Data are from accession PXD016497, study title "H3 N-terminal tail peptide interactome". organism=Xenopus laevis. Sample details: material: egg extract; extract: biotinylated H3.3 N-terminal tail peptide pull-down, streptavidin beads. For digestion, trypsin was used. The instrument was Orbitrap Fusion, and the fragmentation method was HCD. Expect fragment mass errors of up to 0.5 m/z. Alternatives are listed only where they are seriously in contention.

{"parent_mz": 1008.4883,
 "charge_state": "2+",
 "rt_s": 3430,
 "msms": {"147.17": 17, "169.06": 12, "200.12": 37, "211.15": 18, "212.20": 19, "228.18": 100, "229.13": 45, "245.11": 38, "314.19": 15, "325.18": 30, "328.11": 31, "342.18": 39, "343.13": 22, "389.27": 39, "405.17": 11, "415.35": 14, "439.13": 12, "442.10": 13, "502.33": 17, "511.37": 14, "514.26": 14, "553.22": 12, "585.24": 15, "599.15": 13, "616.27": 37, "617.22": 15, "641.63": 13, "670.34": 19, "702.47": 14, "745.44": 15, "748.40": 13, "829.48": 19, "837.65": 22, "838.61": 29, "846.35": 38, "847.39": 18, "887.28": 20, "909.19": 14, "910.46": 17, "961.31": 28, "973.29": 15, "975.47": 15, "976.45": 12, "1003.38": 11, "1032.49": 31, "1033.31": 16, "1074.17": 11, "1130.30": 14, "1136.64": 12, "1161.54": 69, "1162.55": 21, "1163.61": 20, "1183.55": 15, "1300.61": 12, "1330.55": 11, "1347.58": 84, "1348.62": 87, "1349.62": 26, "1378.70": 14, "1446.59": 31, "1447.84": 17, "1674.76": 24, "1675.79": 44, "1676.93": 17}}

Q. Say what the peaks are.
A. 147.17 (y1 +K), 389.27 (y3 +NQ), 502.33 (y4 +I), 616.27 (y5 +N), 745.44 (y6 +E), 846.35 (y7 +T), 961.31 (y8 +D), 1032.49 (y9 +A), 1161.54 (y10 +E), 1347.58 (y12 +SV), 1446.59 (y13 +V), 1674.76 (y15 +PM), 228.18 (b2 +NL), 342.18 (b3 +N), 439.13 (b4 +P), 1330.55 (y12-17), 211.15 (b2-17), 325.18 (b3-17), 553.22 (b5-17), 200.12 (a2), 314.19 (a3), 617.22 (y5 M+1), 847.39 (y7 M+1), 1033.31 (y9 M+1), 1162.55 (y10 M+1), 1348.62 (y12 M+1)

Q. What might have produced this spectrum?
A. NLNPMVSVEADTENINQK, very strong